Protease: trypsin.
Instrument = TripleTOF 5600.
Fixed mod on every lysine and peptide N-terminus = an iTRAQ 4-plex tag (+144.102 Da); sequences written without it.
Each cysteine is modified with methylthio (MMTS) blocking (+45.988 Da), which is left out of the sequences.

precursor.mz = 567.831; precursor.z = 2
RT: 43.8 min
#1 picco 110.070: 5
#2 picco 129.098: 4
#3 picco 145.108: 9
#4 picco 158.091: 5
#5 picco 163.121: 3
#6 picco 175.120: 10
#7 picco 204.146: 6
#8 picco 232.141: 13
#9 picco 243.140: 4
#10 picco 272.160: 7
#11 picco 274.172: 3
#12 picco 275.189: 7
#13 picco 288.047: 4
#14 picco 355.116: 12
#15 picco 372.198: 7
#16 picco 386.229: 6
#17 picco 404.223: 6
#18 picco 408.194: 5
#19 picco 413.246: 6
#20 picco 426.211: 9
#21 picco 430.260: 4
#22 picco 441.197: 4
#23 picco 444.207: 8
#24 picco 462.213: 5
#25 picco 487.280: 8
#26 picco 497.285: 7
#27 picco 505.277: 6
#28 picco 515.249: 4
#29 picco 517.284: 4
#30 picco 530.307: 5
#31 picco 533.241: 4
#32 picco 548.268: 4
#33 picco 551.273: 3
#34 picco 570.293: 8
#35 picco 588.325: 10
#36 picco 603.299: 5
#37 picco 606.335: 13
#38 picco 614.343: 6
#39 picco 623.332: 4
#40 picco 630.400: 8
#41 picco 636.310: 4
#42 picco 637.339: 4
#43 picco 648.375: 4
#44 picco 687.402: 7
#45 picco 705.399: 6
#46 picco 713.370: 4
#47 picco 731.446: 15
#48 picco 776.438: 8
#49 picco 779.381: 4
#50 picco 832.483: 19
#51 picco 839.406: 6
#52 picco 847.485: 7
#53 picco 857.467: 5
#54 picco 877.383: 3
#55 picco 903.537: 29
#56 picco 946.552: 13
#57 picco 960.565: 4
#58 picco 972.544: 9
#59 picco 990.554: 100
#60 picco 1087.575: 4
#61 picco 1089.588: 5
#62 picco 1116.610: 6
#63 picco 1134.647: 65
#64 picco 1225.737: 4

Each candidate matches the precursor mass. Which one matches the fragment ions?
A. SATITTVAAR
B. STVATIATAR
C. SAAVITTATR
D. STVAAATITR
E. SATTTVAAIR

Best fit: E
Matched b and y ions by option: 7 for A, 4 for B, 6 for C, 4 for D and 11 for E.

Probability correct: 99%
Peak labels: 158.091 y1-NH3 | 175.120 y1 | 204.146 a1 | 232.141 b1 | 275.189 a2 | 404.223 b3 | 413.246 y4-NH3 | 505.277 b4 | 588.325 b5-H2O | 606.335 b5 | 630.400 y6 | 705.399 b6 | 731.446 y7 | 776.438 b7 | 832.483 y8 | 847.485 b8 | 903.537 y9 | 960.565 b9